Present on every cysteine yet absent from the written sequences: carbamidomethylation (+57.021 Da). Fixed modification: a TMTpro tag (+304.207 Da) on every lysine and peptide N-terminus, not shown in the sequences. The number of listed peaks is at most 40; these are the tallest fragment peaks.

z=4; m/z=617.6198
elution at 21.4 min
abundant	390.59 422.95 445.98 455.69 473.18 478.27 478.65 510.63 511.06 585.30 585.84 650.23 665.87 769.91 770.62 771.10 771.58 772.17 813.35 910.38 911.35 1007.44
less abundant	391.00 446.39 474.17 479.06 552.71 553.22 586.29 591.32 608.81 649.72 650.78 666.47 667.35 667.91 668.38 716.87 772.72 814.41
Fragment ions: 473.18 [y5] | 813.35 [y8 +PQD] | 910.38 [y9 +P] | 455.69 [y9++] | 1007.44 [y10 +P] | 553.22 [y11++ +P] | 650.23 [y13++ +PP] | 665.87 [b10+++] | 474.17 [y5 13C] | 814.41 [y8 13C] | 911.35 [y9 13C]
Best hit: KKPPPPPPQDGPGSR
Estimated probability: 99%
Modifications: only the fixed ones
Formula: C93[13C]21H186N24[15N]6O29
Calculated mass: 2466.4529 Da
Precursor error: -1.1 ppm
Backbone bonds with an ion: 6 of 14
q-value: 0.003
From protein: E3 ubiquitin-protein ligase Jade-2 (JADE2, Q9NQC1)
Protein positions: 604-618

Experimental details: The sample was obtained from Homo sapiens. Experimental condition: strain: Ramos; material: cells; extract: streptavidin enrichment of probe-labelled proteins (protein-directed ABPP); method: TMT multiplex, MS3, Orbitrap; multiplexed conditions: DMSO or competitors FWG-1A, FWG-1B, FWG-2A, FWG-2B (50 µM, 3 h) followed by alkyne probes FWG-3A, FWG-3B, FWG-4A, FWG-4B (10 µM, 1 h); fraction: 10. Enzyme used for proteolysis: trypsin. Fragmentation: CID. Low-resolution MS/MS; allow 0.5 m/z on fragment masses.